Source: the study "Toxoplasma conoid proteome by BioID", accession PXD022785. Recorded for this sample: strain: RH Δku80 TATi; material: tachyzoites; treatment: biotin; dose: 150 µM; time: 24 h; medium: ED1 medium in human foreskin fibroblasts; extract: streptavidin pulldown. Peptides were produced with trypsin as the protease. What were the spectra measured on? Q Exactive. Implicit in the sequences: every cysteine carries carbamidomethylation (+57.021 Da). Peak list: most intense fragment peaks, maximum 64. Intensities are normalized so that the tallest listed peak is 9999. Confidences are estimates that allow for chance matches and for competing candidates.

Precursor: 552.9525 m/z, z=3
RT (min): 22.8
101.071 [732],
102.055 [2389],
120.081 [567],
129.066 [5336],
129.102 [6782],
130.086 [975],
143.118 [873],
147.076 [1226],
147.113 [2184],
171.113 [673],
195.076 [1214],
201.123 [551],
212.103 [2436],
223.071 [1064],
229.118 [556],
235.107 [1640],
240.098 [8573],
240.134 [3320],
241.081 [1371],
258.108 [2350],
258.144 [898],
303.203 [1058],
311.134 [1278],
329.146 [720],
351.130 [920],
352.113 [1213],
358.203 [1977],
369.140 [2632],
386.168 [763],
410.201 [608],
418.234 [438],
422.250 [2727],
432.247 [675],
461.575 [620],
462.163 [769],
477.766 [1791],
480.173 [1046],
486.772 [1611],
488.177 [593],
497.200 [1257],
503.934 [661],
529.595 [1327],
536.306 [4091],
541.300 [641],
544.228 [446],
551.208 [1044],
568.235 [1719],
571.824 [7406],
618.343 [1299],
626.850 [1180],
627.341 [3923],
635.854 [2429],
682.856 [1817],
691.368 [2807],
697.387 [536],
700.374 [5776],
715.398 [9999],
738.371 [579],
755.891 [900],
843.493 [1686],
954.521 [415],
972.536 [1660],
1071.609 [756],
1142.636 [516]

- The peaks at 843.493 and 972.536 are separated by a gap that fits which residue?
  A difference of 129.043 is observed; it matches glutamate (E), residue mass 129.043.

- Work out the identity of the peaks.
  y1 at 147.113, y3 at 303.203, y4 at 432.247, y6 at 618.343, y7 at 715.398, y7^2 at 358.203, y8 at 843.493, y8^2 at 422.250, y9 at 972.536, y9^2 at 486.772, y10 at 1071.609, y10^2 at 536.306, y11 at 1142.636, y11^2 at 571.824, y12^2 at 635.854, y13^2 at 700.374, b2 at 258.108, y1-18 at 129.102, y1-17 at 130.086, y7-18 at 697.387, y9-18 at 954.521, y9-18^2 at 477.766, y12-18^2 at 626.850, y12-17^2 at 627.341, y13-18^2 at 691.368, y14-17^2 at 755.891, b2-18 at 240.098, b2-17 at 241.081, b3-18 at 369.140, b4-18 at 497.200, b5-18 at 568.235, a1 at 102.055, int AV-28 at 143.118, int AV at 171.113, int VE-28 at 201.123, int VE at 229.118, int EK-18 at 240.134, int EK at 258.144, int EQA-18 at 311.134, int EQA at 329.146, int QEQ at 386.168, imm Q at 101.071

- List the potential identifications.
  {"EQEQAVEKPSVEGVK": "very high"}

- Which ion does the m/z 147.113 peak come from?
  The peak at m/z 147.113 is assigned to y1, which represents the last residue (K), charge 1+.

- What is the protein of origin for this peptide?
  60S ribosomal protein L17, putative (BN1205_105210, B9Q363), residues 158 to 172.

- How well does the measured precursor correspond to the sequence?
  m/z calculated: 552.9528. Resulting error: -0.6 ppm.

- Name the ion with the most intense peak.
  Identity of m/z 715.398: y7 - the last 7 residues (PSVEGVK), charge 1+.